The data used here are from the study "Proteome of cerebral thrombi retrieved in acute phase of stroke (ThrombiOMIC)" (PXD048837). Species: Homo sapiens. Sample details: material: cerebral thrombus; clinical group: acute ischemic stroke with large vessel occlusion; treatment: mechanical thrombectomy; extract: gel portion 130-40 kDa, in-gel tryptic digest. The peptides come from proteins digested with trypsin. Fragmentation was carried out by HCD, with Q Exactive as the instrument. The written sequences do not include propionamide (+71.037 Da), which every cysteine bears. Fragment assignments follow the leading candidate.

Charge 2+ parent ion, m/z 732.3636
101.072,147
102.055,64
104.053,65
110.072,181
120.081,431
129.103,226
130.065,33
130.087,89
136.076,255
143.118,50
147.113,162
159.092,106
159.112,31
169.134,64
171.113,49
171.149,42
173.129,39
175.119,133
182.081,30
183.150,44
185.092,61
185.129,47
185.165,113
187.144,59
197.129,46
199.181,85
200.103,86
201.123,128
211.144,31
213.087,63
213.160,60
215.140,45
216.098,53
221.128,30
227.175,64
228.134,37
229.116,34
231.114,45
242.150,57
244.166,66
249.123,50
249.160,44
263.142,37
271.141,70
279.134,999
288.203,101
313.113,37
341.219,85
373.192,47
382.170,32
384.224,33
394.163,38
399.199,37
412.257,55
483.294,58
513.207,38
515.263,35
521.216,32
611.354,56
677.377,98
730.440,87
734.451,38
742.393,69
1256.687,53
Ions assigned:
182.081	y1 +Y
279.134	y2 +P
394.163	y3 +D
213.160	b2 +LV
341.219	b3 +Q
412.257	b4 +A
483.294	b5 +A
611.354	b6 +Q
742.393	b7 +M
185.165	a2
271.141	int(QAA)
373.192	int(QML)
399.199	int(QAAQ)
101.072	imm Q
104.053	imm M
136.076	imm Y
Candidates, best first:
1. LVQAAQMLQSDPY 0.99
Modified residues: none
Theoretical neutral mass: 1462.7126 Da
Share of listed intensity explained: 38%
Taxon: Homo sapiens
Peptide ends: one end was not made by the enzyme